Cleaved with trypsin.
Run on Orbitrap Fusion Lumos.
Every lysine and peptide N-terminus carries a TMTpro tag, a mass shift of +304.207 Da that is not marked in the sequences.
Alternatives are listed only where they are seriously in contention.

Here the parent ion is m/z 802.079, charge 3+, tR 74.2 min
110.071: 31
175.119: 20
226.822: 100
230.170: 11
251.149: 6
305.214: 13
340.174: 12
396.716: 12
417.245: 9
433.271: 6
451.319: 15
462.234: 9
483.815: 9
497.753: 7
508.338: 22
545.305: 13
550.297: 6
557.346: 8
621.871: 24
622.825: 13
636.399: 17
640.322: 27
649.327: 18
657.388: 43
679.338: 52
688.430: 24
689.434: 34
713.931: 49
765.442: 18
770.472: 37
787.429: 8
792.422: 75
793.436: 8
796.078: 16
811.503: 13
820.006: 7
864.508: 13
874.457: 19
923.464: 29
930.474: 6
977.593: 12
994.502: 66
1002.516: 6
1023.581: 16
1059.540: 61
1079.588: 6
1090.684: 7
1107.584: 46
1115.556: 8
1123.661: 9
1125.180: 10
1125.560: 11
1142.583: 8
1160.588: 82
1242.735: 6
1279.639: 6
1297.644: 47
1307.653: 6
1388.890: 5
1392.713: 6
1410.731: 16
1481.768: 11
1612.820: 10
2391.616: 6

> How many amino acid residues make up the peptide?
Peptide length = 18 residues.

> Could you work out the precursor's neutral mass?
2403.215 Da, i.e. (m/z − 1.00728) × 3.

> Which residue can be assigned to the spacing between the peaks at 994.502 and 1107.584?
Gap 113.082: leucine or isoleucine (L/I), residue mass 113.084.

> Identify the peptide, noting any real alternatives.
MNELMALHTGQSLEQIER [99%]

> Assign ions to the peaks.
Imm-H	110.071
y1	175.119
int LH	251.149
intact tag	305.214
y3	417.245
y4	545.305
b2	550.297
b8++	622.825
y11-H2O++	640.322
y11++	649.327
b3	679.338
y6	787.429
b4	792.422
prec-H2O+++	796.078
y7	874.457
b5	923.464
b14++	930.474
b6	994.502
y8	1002.516
y9	1059.540
a7	1079.588
b7	1107.584
b17++	1115.556
y10-H2O	1142.583
y10	1160.588
y11-H2O	1279.639
y11	1297.644
y12-H2O	1392.713
y12	1410.731
y13	1481.768
y14	1612.820

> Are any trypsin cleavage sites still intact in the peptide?
It has none.